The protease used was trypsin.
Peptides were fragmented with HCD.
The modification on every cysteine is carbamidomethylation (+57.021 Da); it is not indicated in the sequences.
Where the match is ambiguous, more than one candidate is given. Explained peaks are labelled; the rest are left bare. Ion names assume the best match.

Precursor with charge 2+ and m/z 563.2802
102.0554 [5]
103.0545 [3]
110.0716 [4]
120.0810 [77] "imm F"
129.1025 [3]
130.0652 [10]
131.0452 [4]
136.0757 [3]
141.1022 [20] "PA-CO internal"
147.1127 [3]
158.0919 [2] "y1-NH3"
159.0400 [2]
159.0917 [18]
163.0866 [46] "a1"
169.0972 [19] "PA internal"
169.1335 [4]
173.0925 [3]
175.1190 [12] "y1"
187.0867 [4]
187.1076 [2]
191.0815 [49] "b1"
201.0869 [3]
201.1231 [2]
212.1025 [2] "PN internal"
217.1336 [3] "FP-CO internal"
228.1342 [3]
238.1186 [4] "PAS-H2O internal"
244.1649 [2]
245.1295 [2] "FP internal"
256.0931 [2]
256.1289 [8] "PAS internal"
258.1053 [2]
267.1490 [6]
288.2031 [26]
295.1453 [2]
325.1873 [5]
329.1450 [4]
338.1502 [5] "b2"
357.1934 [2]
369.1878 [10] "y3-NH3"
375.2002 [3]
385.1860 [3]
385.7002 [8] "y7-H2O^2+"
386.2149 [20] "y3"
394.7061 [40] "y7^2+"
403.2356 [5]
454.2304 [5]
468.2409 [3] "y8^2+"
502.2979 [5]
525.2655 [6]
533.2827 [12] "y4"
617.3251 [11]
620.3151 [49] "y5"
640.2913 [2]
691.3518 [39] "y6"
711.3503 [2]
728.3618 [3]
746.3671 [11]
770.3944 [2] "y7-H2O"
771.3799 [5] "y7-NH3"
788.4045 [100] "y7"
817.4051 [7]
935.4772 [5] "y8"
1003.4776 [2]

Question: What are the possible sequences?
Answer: [Carbamyl]-FFPASFPNR
Confidence: very strong, 99%